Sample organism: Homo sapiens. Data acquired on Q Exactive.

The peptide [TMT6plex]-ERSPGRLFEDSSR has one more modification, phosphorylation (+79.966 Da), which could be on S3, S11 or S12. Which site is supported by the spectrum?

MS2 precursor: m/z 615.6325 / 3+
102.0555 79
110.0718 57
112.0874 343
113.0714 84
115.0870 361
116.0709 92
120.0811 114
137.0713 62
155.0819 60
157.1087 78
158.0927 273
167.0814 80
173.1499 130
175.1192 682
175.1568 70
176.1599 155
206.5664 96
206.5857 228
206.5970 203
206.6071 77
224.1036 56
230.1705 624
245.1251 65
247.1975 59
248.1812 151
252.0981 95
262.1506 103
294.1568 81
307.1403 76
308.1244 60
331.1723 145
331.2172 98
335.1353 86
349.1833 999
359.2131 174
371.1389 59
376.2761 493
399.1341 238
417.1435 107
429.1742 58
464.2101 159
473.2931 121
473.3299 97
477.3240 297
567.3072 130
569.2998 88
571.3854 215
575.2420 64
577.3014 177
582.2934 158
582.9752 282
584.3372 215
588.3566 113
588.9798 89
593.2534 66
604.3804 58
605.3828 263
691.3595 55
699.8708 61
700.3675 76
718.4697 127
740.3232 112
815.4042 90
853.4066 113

The modification is on S3: [TMT6plex]-ERS[Phospho]PGRLFEDSSR. Judged by y3 at 349.1833, y4 at 464.2101 and y10^2+ at 582.2934, the fit is to S3 and not to S11. The fragment evidence, y3 at 349.1833, y4 at 464.2101 and y10^2+ at 582.2934, agrees with S3 but not with S12.

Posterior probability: 99%
Fragment matches:
m/z 175.12: y1
m/z 262.15: y2
m/z 349.18: y3
m/z 464.21: y4
m/z 593.25: y5
m/z 740.32: y6
m/z 853.41: y7
m/z 582.29: y10^2+
m/z 359.21: b1
m/z 157.11: y1-H2O
m/z 158.09: y1-NH3
m/z 245.13: y2-NH3
m/z 331.17: y3-H2O
m/z 575.24: y5-H2O
m/z 584.34: b3-H3PO4
m/z 699.87: b10-H3PO4^2+
m/z 331.22: a1
m/z 582.98: precursor-H3PO4^3+
m/z 102.06: imm E
m/z 112.09: imm R-NH3
m/z 120.08: imm F
m/z 230.17: intact tag
m/z 700.37: b10-H3PO4^2+ 13C